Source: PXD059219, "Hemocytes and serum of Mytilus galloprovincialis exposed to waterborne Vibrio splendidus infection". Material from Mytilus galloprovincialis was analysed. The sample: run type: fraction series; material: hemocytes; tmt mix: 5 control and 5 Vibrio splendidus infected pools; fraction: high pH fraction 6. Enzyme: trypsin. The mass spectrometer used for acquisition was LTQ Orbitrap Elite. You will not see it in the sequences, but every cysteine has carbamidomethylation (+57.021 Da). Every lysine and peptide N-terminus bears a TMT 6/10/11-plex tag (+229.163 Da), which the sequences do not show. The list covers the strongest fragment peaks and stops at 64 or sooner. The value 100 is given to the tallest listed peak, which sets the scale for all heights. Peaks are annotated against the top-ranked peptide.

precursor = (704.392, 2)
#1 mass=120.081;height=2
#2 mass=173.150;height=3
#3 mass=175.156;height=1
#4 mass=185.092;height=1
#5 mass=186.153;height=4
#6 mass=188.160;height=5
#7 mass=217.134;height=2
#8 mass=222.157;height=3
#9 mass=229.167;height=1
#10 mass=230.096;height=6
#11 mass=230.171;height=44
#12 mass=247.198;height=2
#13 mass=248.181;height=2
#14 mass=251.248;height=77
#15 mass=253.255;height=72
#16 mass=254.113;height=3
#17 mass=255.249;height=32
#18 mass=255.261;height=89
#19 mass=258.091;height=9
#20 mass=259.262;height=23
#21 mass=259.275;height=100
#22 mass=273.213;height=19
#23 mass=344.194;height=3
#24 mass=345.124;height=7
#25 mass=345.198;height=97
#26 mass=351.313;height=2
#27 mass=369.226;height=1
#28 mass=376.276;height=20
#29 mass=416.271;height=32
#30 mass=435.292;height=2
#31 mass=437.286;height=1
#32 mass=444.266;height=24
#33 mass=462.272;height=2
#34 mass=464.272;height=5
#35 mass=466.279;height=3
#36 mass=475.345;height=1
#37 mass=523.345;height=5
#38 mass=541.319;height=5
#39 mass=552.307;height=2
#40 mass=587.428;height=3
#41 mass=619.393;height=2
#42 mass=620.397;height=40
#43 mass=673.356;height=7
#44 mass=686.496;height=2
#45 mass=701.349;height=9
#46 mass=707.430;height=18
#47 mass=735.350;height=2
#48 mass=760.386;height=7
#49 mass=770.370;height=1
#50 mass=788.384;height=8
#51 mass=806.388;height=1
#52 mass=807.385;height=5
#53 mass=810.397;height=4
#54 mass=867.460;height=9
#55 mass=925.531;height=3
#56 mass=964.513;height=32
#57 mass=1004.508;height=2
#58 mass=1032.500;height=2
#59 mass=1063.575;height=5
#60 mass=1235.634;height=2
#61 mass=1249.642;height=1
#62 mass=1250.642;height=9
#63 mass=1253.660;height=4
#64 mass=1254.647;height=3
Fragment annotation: y1 (376.28) | y2 (523.35) | y3 (620.40) | y4 (707.43) | y5 (867.46) | y6 (964.51) | y7 (1063.58) | b1 (345.20) | b2 (444.27) | b3 (541.32) | b4 (701.35) | b5 (788.38) | b7 (1032.50) | b5-18 (770.37) | a2 (416.27) | a4 (673.36) | a5 (760.39) | a7 (1004.51) | internal PCS (345.12) | imm(F) (120.08) | intact tag (230.17)
Top candidate: DVPCSPFK (very high, 99%)
Intensity explained: 42%; Bonds covered: 7 of 7; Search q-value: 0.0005; Protein match: Calponin-homology (CH) domain-containing protein (MGAL_10B092334B, A0A8B6CEG0); Protein positions: 1757-1764